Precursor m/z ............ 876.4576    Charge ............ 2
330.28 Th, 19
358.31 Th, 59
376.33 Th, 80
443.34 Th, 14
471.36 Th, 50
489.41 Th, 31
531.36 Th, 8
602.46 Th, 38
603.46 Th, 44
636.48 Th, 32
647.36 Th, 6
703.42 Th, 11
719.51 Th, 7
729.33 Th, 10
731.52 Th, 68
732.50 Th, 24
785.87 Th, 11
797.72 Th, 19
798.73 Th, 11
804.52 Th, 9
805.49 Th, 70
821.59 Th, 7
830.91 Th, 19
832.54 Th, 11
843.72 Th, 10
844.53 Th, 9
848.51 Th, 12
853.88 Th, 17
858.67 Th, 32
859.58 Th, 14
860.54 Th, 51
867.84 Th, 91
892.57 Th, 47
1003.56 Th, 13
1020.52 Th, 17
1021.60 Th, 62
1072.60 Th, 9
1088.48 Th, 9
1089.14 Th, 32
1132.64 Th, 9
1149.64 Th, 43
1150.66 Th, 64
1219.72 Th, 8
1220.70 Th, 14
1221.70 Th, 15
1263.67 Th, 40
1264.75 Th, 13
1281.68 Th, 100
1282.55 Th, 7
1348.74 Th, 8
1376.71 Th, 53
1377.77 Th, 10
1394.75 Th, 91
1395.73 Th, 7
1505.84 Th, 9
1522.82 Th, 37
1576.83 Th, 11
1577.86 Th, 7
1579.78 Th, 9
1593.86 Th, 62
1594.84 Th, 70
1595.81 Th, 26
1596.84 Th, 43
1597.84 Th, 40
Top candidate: (+229.16)-QIMEEC(+57.02)ENLK(+229.16) (almost certain, 99%)
PTMs: a TMT 6/10/11-plex tag on the N-terminus, carbamidomethylation on C6 and a TMT 6/10/11-plex tag on K10; Elemental formula: C68[13C]8H128N16[15N]2O24S2; Calculated monoisotopic mass: 1750.8999 Da; Bond coverage: 9 of 9; Source protein: Thyroid receptor-interacting protein 11 (TRIP11, Q15643); Position in protein: 345-354; Species: Homo sapiens
Ion assignments:
330.28 Th, 19 a1
358.31 Th, 59 b1
376.33 Th, 80 y1
443.34 Th, 14 a2
471.36 Th, 50 b2
489.41 Th, 31 y2
531.36 Th, 8 unknown
602.46 Th, 38 b3
603.46 Th, 44 y3
636.48 Th, 32 unknown
647.36 Th, 6 unknown
703.42 Th, 11 a4
719.51 Th, 7 unknown
729.33 Th, 10 unknown
731.52 Th, 68 b4
732.50 Th, 24 y4
785.87 Th, 11 unknown
797.72 Th, 19 unknown
798.73 Th, 11 unknown
804.52 Th, 9 unknown
805.49 Th, 70 unknown
821.59 Th, 7 unknown
830.91 Th, 19 unknown
832.54 Th, 11 a5
843.72 Th, 10 unknown
844.53 Th, 9 unknown
848.51 Th, 12 unknown
853.88 Th, 17 unknown
858.67 Th, 32 unknown
859.58 Th, 14 unknown
860.54 Th, 51 b5
867.84 Th, 91 precursor-H2O 2+
892.57 Th, 47 y5
1003.56 Th, 13 b6-NH3 or y6-H2O
1020.52 Th, 17 b6
1021.60 Th, 62 y6
1072.60 Th, 9 unknown
1088.48 Th, 9 unknown
1089.14 Th, 32 unknown
1132.64 Th, 9 y7-H2O or b7-NH3
1149.64 Th, 43 b7
1150.66 Th, 64 y7
1219.72 Th, 8 unknown
1220.70 Th, 14 unknown
1221.70 Th, 15 unknown
1263.67 Th, 40 b8
1264.75 Th, 13 b8 13C
1281.68 Th, 100 y8
1282.55 Th, 7 y8 13C
1348.74 Th, 8 a9
1376.71 Th, 53 b9
1377.77 Th, 10 unknown
1394.75 Th, 91 y9
1395.73 Th, 7 y9 13C
1505.84 Th, 9 unknown
1522.82 Th, 37 unknown
1576.83 Th, 11 unknown
1577.86 Th, 7 unknown
1579.78 Th, 9 unknown
1593.86 Th, 62 unknown
1594.84 Th, 70 unknown
1595.81 Th, 26 unknown
1596.84 Th, 43 unknown
1597.84 Th, 40 unknown

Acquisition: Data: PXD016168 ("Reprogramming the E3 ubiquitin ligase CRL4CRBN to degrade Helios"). The sample under study is from Homo sapiens. Conditions of this sample: run type: fraction series; strain: Jurkat; material: cells; health: T-cell acute lymphoblastic leukemia cell line; time: 4 hours; tmt channels: vehicle (DMSO) x3, ALV1 1 µM, ALV2 1 µM; fraction: 13. enzyme=trypsin. Note that the data were acquired on Orbitrap Fusion Lumos with CID fragmentation. The fragment scans are low resolution (about ±0.5 m/z).